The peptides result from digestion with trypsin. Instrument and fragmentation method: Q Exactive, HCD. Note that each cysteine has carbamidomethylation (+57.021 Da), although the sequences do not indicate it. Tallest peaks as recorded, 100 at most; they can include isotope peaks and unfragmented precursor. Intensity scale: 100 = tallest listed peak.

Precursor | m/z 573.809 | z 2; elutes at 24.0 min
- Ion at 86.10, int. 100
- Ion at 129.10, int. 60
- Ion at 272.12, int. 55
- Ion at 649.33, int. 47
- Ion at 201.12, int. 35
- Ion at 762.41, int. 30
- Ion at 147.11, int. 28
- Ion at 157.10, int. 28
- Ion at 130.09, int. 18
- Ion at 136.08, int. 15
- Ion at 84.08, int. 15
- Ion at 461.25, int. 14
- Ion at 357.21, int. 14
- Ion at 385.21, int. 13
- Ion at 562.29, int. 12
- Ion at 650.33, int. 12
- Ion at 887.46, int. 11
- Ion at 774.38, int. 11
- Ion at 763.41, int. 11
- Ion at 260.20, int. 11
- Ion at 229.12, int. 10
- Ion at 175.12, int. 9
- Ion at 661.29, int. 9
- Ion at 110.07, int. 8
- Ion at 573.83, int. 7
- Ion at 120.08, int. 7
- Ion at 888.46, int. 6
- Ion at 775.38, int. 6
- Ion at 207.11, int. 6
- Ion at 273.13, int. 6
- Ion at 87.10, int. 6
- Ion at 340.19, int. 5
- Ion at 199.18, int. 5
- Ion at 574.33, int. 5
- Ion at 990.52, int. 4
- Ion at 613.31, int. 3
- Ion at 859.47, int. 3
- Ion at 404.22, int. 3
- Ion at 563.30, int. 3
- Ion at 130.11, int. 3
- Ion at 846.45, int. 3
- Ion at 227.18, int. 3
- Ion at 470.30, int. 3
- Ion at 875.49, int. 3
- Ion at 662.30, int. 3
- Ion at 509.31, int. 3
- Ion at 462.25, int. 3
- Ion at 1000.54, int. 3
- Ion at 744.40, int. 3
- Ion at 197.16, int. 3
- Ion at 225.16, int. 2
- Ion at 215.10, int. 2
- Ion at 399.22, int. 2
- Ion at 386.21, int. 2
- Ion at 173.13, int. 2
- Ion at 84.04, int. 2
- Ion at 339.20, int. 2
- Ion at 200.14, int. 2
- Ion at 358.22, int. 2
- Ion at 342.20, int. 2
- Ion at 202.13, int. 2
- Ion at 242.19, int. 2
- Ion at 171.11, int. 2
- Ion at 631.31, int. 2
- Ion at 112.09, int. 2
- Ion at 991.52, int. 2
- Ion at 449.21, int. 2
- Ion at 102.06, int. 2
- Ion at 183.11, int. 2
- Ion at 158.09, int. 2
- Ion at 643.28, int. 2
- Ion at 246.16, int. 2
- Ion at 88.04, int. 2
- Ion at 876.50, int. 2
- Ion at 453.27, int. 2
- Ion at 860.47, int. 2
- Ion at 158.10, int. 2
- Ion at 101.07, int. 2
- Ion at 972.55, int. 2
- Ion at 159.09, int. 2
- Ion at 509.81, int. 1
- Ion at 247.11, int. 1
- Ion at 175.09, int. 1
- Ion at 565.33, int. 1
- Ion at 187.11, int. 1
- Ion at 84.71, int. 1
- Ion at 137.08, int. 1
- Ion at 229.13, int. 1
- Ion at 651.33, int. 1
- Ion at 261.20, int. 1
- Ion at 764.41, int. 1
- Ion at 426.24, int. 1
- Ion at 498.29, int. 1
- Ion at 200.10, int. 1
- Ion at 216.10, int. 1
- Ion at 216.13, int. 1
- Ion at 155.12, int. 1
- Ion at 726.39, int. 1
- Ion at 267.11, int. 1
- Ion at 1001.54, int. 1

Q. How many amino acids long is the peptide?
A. 12 residues.

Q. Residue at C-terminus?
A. Arginine, i.e. R.

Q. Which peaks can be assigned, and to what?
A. y1+ +R = 175.12, y2+ +A = 246.16, y4+ +GT = 404.22, y5+ +G = 461.25, y6+ +T = 562.29, y7+ +S = 649.33, y8+ +L = 762.41, y9+ +I = 875.49, y10+ +D = 990.52, b2+ +GV = 157.10, b3+ +D = 272.12, b4+ +I = 385.21, b5+ +L = 498.29, y1-NH3+ = 158.09, y2-NH3+ = 229.13, y7-H2O+ = 631.31, y8-H2O+ = 744.40, a2+ = 129.10, a4+ = 357.21, a5+ = 470.30, internal-LS-CO = 173.13, internal-LS-H2O = 183.11, internal-VD-CO = 187.11, internal-IL-CO = 199.18, internal-LS = 201.12, internal-VD = 215.10, internal-TGG = 216.10, internal-IL = 227.18, internal-DI = 229.12, internal-DIL = 342.20, immonium L/I = 86.10, immonium D = 88.04, immonium R-NH3 = 112.09, immonium L/I 13C = 87.10, a2+ 13C = 130.11, b2+ 13C = 158.10, internal-LS 13C = 202.13, b3+ 13C = 273.13, a4+ 13C = 358.22, b4+ 13C = 386.21, y5+ 13C = 462.25, y6+ 13C = 563.30, y7+ 13C = 650.33, y7+ 13C2 = 651.33, y8+ 13C = 763.41, y8+ 13C2 = 764.41, y9+ 13C = 876.50, y10+ 13C = 991.52

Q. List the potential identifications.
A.
1. GVDILSTGGTAR, very strong, 99%